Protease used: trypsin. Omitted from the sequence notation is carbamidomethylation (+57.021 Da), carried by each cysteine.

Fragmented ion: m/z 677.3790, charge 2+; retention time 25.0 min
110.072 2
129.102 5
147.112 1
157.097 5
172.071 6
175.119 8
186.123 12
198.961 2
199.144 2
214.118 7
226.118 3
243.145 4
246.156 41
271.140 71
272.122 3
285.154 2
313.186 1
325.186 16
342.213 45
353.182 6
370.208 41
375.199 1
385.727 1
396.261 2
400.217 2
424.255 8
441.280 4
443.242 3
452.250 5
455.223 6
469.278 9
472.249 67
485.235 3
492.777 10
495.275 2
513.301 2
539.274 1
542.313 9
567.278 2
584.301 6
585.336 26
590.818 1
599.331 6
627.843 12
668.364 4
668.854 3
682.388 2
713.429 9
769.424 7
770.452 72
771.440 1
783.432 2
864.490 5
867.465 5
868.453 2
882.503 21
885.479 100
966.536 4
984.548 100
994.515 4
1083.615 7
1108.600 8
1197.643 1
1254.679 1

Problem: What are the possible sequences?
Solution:
  VGNVVDGKIPEAR [0.99]

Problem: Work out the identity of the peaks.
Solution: [(984.548, "y9"), (885.479, "y8"), (770.452, "y7"), (271.140, "b3"), (472.249, "y4"), (342.213, "a4"), (246.156, "y2"), (370.208, "b4"), (585.336, "y5"), (882.503, "b9"), (186.123, "internal-GK"), (627.843, "y12++"), (492.777, "y9++"), (469.278, "b5"), (713.429, "y6"), (542.313, "y10++"), (175.119, "y1"), (1108.600, "b11"), (214.118, "internal-NV"), (769.424, "b8"), (1083.615, "y10"), (353.182, "b4-NH3"), (172.071, "internal-GN"), (455.223, "y4-NH3"), (584.301, "b6"), (599.331, "y11++"), (157.097, "b2"), (129.102, "a2"), (864.490, "b9-H2O"), (452.250, "b5-NH3"), (867.465, "y8-H2O"), (966.536, "y9-H2O"), (441.280, "a5"), (243.145, "a3"), (443.242, "y8++"), (272.122, "internal-VDG"), (868.453, "y8-NH3"), (396.261, "internal-GKIP"), (400.217, "internal-VDGK"), (567.278, "b6-NH3"), (199.144, "internal-VV"), (375.199, "y3"), (385.727, "y7++"), (590.818, "y11-NH3++"), (313.186, "internal-NVV"), (1254.679, "y12")]

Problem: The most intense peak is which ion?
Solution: Ion: y9. m/z: 984.548. Corresponds to the last 9 residues (VDGKIPEAR), charge 1+.

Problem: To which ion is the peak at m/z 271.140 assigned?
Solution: Peak m/z 271.140 -> b3: the first 3 residues (VGN), charge 1+.